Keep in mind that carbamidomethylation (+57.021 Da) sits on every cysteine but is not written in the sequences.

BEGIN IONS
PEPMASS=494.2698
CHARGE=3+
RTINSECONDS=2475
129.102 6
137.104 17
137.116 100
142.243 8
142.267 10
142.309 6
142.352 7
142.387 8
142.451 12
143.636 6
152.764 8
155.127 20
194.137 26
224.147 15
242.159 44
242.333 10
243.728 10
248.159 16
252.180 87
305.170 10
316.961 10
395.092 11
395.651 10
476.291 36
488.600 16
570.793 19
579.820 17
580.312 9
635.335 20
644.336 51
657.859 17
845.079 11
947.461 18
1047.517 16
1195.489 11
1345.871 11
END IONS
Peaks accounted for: y1 +K[Label:13C(6)15N(2)] 155.127; y2 +S 242.159; y10(2+) 579.820; y11(2+) +E 644.336; b2 +GK[Label:13C(6)15N(2)] 194.137; b10(2+) 570.793; y1-H2O 137.116; y2-H2O 224.147; y11-H2O(2+) 635.335; b3-H2O 305.170; prec-NH3(3+) 488.600
Likeliest peptide: GK[Label:13C(6)15N(2)]EQER[Label:13C(6)15N(4)]PPEAVSK[Label:13C(6)15N(2)]
Match probability: 90%
Alternatives: n/a
Mods: a heavy SILAC label on K2, a heavy SILAC label on R6 and a heavy SILAC label on K13
Chemical formula: C43[13C]18H103N11[15N]8O22
Calculated mass: 1479.7892 Da
Precursor mass error: -1.1 ppm
Explained intensity: 48%
Taxon: Homo sapiens
Stretches of unproven order: G1-K2, Q4-A10

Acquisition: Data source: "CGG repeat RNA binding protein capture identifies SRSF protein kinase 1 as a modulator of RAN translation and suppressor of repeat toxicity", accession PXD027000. organism=Homo sapiens. Triplex SILAC HEK293T, PP7-tagged RNA baits captured with PCP-3xFLAG on M2 FLAG beads; on-bead DTT reduction and trypsin digestion; 50 cm PepMap C18 nano-LC, 180 min gradient; Orbitrap Fusion. Experimental condition: strain: HEK293T; material: cells; extract: FLAG pull-down of PP7-tagged RNA. The sample was digested using trypsin. The instrument was Orbitrap Fusion, and the fragmentation method was HCD.